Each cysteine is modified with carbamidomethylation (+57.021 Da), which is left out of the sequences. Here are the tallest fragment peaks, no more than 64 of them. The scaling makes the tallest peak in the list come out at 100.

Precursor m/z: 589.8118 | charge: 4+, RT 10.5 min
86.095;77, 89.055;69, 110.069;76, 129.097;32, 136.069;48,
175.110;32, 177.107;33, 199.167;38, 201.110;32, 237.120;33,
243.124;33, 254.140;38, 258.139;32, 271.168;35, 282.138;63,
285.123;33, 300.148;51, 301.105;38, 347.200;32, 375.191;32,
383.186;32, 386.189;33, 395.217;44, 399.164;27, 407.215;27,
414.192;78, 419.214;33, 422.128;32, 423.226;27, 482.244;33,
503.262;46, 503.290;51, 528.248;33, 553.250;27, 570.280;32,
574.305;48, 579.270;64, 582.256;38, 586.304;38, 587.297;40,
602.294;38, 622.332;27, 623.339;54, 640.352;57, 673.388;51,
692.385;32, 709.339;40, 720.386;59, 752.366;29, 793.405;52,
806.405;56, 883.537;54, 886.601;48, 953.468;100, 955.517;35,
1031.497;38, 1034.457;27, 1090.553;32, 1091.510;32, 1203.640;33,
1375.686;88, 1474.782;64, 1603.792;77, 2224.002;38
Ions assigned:
| m/z | ion |
|---|---|
| 375.191 | y4 |
| 579.270 | y6 +GF |
| 692.385 | y7 +I |
| 806.405 | y8 +N |
| 953.468 | y9 +F |
| 1090.553 | y10 +H |
| 1203.640 | y11 +L |
| 1375.686 | y13 +TA |
| 1474.782 | y14 +V |
| 1603.792 | y15 +E |
| 640.352 | b6 |
| 793.405 | y15-H2O 2+ |
| 623.339 | b6-NH3 |
| 414.192 | int IDQG |
| 86.095 | immonium L/I |
| 110.069 | immonium H |
First choice: LLIDQGIEVTALHFNIGFGGNK
Assignment confidence: good, 90%
Formula: C108H170N28O31 | Monoisotopic mass: 2355.2587 Da | Error: -17.2 ppm | Intensity explained: 35% | Cleavages seen: 11 of 21 | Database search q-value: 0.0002 | Neutral mass: 2355.218 Da | Residues whose order the peaks leave open: L1-G6, T10-A11, G17-F18, G19-K22

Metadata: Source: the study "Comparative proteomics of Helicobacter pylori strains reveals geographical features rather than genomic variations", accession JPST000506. Experimental condition: organism: Helicobacter pylori. Digestion enzyme: trypsin.